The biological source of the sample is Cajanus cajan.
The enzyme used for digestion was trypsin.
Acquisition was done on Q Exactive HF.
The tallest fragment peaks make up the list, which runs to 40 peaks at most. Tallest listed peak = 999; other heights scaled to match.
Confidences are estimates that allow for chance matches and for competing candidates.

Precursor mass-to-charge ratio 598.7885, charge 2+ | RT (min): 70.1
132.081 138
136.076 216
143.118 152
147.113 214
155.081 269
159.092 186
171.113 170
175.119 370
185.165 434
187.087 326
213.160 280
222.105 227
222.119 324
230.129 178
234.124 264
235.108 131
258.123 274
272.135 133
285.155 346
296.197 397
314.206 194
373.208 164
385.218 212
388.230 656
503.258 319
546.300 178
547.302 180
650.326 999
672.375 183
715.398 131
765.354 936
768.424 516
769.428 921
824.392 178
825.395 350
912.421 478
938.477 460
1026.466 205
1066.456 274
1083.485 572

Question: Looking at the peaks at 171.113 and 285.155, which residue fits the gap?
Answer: The interval measures 114.042 and matches asparagine (N), residue mass 114.043.

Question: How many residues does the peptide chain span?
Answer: Peptide length = 10 residues.

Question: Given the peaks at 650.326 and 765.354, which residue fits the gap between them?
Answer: A difference of 115.028 is observed; it matches aspartate (D), residue mass 115.027.

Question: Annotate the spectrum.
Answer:
175.119,y1
388.230,y3
503.258,y4
650.326,y5
765.354,y6
912.421,y7
1026.466,y8
1083.485,y9
171.113,b2
285.155,b3
272.135,y2-NH3
1066.456,y9-NH3
143.118,a2

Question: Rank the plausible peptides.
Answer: LGNFDFDVNR
Estimated confidence: 0.99
Also possible: none close

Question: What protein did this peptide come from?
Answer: Uncharacterized protein (KK1_019078, A0A151TBP9), residues 170 to 179.

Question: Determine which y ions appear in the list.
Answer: y1, y3, y4, y5, y6, y7, y8 and y9.

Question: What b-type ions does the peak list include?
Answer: b2 and b3.